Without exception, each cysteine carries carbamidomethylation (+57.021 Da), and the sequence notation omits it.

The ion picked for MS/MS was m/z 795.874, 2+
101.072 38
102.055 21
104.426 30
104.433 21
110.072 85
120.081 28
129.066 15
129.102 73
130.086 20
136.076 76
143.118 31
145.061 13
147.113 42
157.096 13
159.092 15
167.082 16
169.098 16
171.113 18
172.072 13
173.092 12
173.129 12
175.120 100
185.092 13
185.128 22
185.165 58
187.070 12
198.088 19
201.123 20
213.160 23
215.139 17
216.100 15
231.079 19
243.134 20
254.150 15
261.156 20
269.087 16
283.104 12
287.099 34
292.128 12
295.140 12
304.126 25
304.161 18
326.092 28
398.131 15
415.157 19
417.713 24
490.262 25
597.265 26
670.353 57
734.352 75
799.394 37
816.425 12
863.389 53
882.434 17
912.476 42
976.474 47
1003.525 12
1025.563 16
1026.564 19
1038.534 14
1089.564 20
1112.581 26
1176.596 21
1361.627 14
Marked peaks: y1 at 175.120, y6 at 734.352, y6-64 at 670.353, y7 at 863.389, y8 at 976.474, y8-64 at 912.476, imm Q at 101.072, y7-64 at 799.394, b3 at 287.099, b6-18 at 597.265, y4 at 490.262, y10 at 1176.596, imm E at 102.055, y9 at 1089.564, b4 at 415.157, y9-64 iso1 at 1026.564, y2 at 304.161, b3-18 at 269.087, y9-64 at 1025.563, b4-17 at 398.131, a2 at 145.061
Putative peptide: DGNQSLIEPM(ox)SVER (near certain)
Molecular formula: C64H107N19O26S
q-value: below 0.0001
Taxon: Bordetella bronchiseptica
Measured neutral mass: 1589.733 Da
Stretches of unproven order: D1-N3, P9-M10, S11-V12

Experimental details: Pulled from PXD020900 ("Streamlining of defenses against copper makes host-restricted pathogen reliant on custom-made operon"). The biological source of the sample is Bordetella bronchiseptica. The sample: material: cells; medium: Stainer-Scholte medium. Enzyme used for proteolysis: trypsin. Acquisition was done on Q Exactive.